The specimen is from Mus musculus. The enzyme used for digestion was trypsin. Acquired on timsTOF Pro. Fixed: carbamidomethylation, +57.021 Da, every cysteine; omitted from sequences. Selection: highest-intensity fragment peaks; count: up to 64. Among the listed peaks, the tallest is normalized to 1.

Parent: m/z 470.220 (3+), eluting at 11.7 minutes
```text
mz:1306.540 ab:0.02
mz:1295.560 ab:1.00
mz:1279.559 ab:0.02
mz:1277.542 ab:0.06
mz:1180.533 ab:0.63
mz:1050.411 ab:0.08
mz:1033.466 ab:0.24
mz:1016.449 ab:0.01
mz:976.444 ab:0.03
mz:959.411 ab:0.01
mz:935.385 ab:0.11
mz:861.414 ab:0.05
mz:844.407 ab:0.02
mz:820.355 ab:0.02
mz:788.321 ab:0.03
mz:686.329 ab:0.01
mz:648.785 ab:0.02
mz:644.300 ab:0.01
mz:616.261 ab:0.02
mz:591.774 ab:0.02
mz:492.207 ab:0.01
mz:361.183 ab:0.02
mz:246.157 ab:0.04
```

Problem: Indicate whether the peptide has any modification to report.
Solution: No, nothing to report.

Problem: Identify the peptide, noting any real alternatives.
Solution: IDFGDSARADDAR
Confidence: very high, 99%

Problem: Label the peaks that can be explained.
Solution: [(1295.560, "y12"), (1180.533, "y11"), (1033.466, "y10"), (1277.542, "y12-H2O"), (861.414, "y8"), (246.157, "y2"), (976.444, "y9"), (361.183, "y3"), (959.411, "y9-NH3")]